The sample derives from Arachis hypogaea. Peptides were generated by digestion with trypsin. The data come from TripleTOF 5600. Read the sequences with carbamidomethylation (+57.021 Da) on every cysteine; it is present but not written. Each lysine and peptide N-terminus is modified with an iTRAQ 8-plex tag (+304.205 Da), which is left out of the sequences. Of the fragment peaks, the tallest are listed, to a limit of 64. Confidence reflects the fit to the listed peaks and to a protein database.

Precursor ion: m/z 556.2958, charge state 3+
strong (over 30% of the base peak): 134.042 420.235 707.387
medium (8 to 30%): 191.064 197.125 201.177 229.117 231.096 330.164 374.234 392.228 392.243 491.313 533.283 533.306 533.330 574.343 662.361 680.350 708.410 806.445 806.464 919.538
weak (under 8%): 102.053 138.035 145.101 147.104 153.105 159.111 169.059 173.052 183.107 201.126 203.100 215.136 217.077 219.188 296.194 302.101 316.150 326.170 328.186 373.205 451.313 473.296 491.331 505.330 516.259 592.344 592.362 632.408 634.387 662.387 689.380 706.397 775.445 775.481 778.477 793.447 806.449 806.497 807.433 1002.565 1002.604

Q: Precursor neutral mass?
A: 1665.866 Da, i.e. (m/z − 1.00728) × 3.

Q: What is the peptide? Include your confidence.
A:
1. SVTDVITEVVEGD (confidence 99%)

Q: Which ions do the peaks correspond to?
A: 191.064 y2, 392.243 b1, 491.313 b2, 592.362 b3, 707.387 b4, 806.449 b5, 919.538 b6, 302.101 y3-18, 473.296 b2-18, 574.343 b3-18, 689.380 b4-18, 1002.565 b7-18, 316.150 int(VTD), 328.186 int(DVI), 330.164 int(TEV), 102.053 Imm-E

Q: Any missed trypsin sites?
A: Count: 0.

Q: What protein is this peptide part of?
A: Universal stress protein (B4UW73), residues 97 to 109 (not unique: other genes encoding it, 2).

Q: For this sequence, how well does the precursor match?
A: The calculated m/z equals 556.2945; accordingly, the error equals +2.4 ppm.